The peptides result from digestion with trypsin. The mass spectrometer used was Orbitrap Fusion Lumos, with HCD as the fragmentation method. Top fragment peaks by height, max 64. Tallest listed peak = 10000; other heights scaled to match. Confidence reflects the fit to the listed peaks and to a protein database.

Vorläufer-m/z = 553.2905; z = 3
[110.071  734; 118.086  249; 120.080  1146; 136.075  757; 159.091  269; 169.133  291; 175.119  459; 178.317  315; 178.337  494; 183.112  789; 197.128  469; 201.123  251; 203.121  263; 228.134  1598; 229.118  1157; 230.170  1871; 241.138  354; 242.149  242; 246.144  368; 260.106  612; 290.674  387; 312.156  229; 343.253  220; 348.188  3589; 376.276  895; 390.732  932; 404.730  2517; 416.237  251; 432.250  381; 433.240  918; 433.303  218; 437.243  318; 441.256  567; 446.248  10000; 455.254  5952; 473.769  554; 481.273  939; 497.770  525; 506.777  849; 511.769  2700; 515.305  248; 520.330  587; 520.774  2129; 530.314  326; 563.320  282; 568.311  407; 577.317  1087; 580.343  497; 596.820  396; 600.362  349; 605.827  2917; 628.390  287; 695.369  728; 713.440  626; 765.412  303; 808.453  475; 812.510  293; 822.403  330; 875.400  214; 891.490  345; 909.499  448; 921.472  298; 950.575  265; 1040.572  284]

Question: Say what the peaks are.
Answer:
110.071 imm(H)
118.086 y1
228.134 y2-H2O
229.118 y2-NH3
230.170 whole tag
241.138 b3^2
242.149 int. LGA
246.144 y2
260.106 int. MQ
290.674 b4^2
348.188 b5^2
404.730 b6^2
446.248 b7-H2O^2
455.254 b7^2
481.273 b3
511.769 b8-H2O^2
520.774 b8^2
568.311 b9-H2O^2
577.317 b9^2
580.343 b4
596.820 b10-H2O^2
605.827 b10^2
695.369 b5
808.453 b6
891.490 b7-H2O
909.499 b7

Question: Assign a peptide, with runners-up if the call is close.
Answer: [TMT6plex]-GGHVDLTMLGAMQV (0.99)

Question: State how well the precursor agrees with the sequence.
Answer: Theoretical m/z 553.2916; mass error -2.0 ppm.